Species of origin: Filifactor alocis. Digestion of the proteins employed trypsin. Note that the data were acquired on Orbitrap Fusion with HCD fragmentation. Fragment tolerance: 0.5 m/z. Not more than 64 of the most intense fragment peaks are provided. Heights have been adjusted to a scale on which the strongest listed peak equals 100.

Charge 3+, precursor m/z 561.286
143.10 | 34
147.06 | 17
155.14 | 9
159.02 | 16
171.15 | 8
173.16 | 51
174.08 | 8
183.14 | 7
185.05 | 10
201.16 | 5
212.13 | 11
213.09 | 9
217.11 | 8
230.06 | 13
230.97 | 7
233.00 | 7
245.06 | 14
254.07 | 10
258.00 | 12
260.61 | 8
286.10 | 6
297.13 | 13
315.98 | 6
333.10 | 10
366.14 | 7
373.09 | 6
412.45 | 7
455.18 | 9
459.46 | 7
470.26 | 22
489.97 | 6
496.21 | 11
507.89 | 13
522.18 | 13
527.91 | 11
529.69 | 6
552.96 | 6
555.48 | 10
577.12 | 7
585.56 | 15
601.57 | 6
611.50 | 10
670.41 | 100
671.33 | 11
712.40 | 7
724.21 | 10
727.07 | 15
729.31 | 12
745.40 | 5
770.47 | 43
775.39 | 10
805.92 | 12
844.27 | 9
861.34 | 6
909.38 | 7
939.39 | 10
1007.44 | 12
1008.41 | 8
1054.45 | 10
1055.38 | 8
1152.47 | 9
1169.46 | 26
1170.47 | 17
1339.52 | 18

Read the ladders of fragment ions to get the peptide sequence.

The neutral mass is 1680.836 Da for the 3+ precursor at m/z 561.286.

The y-ion series, read from the C-terminus, with a start of 19.018 (water plus a proton):
y1 147.06: +128.04 = K/Q
y2 333.10: +186.04 = W
y3 496.21: +163.11 = Y
y5 724.21: +228.00 = maybe D + L/I, or E + V, or M + P, or N + N; order not shown
y7 939.39: +215.18 = maybe K/Q + S, or N + T; order not shown
y8 1054.45: +115.06 = D
y9 1169.46: +115.01 = D
y11 1339.52: +170.06 = maybe A + V, or G + L/I; order not shown
From the last y ion up to MH+: 342.32 = maybe R + W; order not shown

In the b series, reading runs from the N-terminus and begins at a proton (1.007):
b2 143.10: +142.09 = perhaps A + A
b3 230.06: +86.96 = S

The complement of y 1339.52 lies 113.27 from b 230.06: L/I

So far the sequence reads {142.09}SL{170.06}DD{215.18}{228.00}YW(K/Q), with masses in place of the unread parts. Read L as L or I.

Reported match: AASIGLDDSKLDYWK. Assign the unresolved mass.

- AA: calculated 142.074, observed 142.09
- GL: calculated 170.106, observed 170.06
- SK: calculated 215.127, observed 215.18
- LD: calculated 228.111, observed 228.00
Its calculated mass is 1680.836 Da, and the precursor gives 1680.836.

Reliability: secure, 99%
Explained peaks:
147.06	y1
333.10	y2
496.21	y3
724.21	y5
939.39	y7
470.26	y7 2+
1054.45	y8
527.91	y8 2+
1169.46	y9
1339.52	y11
670.41	y11 2+
727.07	y12 2+
770.47	y13 2+
805.92	y14 2+
143.10	b2
230.06	b3
1152.47	y9-NH3
212.13	b3-H2O
555.48	prec-H2O 3+
159.02	immonium W
1055.38	y8 isotope
1170.47	y9 isotope